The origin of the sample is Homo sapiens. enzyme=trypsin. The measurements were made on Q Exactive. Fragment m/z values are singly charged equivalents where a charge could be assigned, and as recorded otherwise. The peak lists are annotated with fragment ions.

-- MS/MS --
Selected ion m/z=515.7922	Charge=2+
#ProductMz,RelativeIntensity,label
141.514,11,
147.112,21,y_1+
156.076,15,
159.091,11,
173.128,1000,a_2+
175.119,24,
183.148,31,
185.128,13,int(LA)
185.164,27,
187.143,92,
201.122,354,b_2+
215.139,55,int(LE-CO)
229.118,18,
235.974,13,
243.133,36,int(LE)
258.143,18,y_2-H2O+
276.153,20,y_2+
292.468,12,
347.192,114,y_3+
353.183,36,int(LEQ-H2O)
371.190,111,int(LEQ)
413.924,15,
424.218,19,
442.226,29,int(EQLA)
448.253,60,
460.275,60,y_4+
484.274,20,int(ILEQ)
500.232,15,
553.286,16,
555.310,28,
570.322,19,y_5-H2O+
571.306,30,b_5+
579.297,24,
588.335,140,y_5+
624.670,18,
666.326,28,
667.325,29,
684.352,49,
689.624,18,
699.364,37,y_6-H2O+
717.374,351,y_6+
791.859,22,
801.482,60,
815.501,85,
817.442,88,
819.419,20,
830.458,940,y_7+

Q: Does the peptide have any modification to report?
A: The answer is no.

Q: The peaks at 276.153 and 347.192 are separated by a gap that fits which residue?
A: The match is alanine (A): gap 71.039, residue mass 71.037.

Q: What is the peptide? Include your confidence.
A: SILEQLAEK
P(correct): 0.99

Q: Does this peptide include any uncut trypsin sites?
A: No site was missed.

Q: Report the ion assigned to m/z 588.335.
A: The peak at m/z 588.335 belongs to y_5+, i.e. the last 5 residues (QLAEK), charge 1+.

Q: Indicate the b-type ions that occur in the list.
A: b2 and b5.